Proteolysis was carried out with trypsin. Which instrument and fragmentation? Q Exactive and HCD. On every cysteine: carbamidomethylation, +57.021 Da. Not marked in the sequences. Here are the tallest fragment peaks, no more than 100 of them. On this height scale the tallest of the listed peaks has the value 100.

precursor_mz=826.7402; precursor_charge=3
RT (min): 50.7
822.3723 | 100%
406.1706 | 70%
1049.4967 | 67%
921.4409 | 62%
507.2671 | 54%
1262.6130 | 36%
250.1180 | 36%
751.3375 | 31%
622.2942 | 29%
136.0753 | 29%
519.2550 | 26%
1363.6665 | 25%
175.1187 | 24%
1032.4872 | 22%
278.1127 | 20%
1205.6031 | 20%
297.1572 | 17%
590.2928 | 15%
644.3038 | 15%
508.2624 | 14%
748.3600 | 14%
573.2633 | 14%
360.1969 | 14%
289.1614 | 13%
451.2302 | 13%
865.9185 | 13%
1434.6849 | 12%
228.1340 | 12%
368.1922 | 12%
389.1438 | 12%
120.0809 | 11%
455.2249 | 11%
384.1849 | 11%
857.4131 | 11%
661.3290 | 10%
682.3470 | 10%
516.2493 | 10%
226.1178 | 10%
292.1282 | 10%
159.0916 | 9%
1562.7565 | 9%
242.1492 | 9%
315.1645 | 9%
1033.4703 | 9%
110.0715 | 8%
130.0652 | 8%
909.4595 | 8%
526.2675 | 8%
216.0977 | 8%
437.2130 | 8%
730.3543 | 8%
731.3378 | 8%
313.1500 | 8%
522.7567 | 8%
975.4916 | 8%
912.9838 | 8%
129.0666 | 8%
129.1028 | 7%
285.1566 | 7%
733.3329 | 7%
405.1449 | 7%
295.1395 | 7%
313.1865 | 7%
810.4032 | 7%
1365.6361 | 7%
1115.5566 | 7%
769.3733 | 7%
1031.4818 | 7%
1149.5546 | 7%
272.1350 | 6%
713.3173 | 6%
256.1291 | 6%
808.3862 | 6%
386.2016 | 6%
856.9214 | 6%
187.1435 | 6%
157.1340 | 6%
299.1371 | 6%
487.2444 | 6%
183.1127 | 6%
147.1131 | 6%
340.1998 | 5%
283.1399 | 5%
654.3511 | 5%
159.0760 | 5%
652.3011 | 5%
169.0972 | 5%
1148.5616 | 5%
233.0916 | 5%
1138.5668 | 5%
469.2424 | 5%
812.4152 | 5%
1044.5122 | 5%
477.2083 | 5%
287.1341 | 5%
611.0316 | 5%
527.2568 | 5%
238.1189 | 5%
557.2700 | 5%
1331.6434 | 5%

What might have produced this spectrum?
NYQLAASPAGAATGGVQVAEDFANR (99%)

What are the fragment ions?
120.0809 = F immonium, 129.0666 = internal AG, 136.0753 = Y immonium, 159.0760 = internal AS, 169.0972 = internal PA, 175.1187 = y1, 216.0977 = internal TGG, 226.1178 = internal PAG, 228.1340 = internal VQ, 238.1189 = internal ASP-H2O, 242.1492 = internal QL, 250.1180 = a2, 256.1291 = internal ASP, 272.1350 = y2-NH3, 278.1127 = b2, 285.1566 = internal GVQ, 287.1341 = internal ATGG, 289.1614 = y2, 292.1282 = internal YQ, 297.1572 = internal PAGA, 313.1500 = internal SPAG, 313.1865 = internal QLA, 315.1645 = internal TGGV, 360.1969 = y3, 368.1922 = internal PAGAA, 389.1438 = b3-NH3, 406.1706 = b3, 469.2424 = internal PAGAAT, 507.2671 = y4, 516.2493 = y9-H2O^2, 519.2550 = b4, 573.2633 = b5-NH3, 590.2928 = b5, 622.2942 = y5, 644.3038 = b6-NH3, 661.3290 = b6, 730.3543 = b7-H2O, 731.3378 = b7-NH3, 733.3329 = y6-H2O, 748.3600 = b7, 751.3375 = y6, 808.3862 = y17-H2O^2, 822.3723 = y7, 856.9214 = y18-H2O^2, 857.4131 = y18-NH3^2, 865.9185 = y18^2, 921.4409 = y8, 1031.4818 = y9-H2O, 1032.4872 = y9-NH3, 1044.5122 = b11, 1049.4967 = y9, 1115.5566 = b12, 1148.5616 = y10, 1205.6031 = y11, 1262.6130 = y12, 1363.6665 = y13, 1434.6849 = y14, 1562.7565 = y16

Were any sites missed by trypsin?
Count: 0.

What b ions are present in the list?
b2, b3, b4, b5, b6, b7, b11 and b12.

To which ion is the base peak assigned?
The signal at m/z 822.3723 corresponds to y7, namely the last 7 residues (AEDFANR), charge 1+.

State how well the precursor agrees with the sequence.
The mass error is +2.1 ppm, as the calculated m/z is 826.7384.